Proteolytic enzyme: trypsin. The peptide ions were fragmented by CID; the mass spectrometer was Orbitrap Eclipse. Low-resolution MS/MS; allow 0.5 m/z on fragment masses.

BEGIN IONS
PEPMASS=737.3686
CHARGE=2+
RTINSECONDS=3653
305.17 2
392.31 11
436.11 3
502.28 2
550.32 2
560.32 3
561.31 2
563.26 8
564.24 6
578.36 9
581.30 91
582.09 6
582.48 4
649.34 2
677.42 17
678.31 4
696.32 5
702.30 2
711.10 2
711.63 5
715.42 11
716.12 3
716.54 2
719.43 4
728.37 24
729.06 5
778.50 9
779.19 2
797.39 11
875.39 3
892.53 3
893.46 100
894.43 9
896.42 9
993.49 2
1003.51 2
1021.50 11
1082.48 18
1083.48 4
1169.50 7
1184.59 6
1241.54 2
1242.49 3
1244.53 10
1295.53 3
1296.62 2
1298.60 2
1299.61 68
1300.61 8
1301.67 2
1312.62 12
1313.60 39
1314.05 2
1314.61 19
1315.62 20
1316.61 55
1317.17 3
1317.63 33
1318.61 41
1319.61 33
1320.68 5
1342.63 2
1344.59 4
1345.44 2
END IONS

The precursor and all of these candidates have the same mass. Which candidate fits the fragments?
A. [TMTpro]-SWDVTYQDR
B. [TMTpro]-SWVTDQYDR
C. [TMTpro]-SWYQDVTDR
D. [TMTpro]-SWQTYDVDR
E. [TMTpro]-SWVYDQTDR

Answer: B
The matched b and y ions number 8 for A, 13 for B, 7 for C, 6 for D and 9 for E.

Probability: 99%
Explained peaks:
b1: 392.31
y3-NH3: 436.11
a2: 550.32
b2-H2O: 560.32
y4-H2O: 563.26
b2: 578.36
y4: 581.30
b3: 677.42
y5: 696.32
p-H2O^2: 728.37
b4: 778.50
y6: 797.39
b5-H2O: 875.39
b5: 893.46
b5 isotope: 894.43
y7: 896.42
b6-H2O: 1003.51
b6: 1021.50
y8: 1082.48
y8 isotope: 1083.48
b7: 1184.59
b8: 1299.61
b8 isotope: 1300.61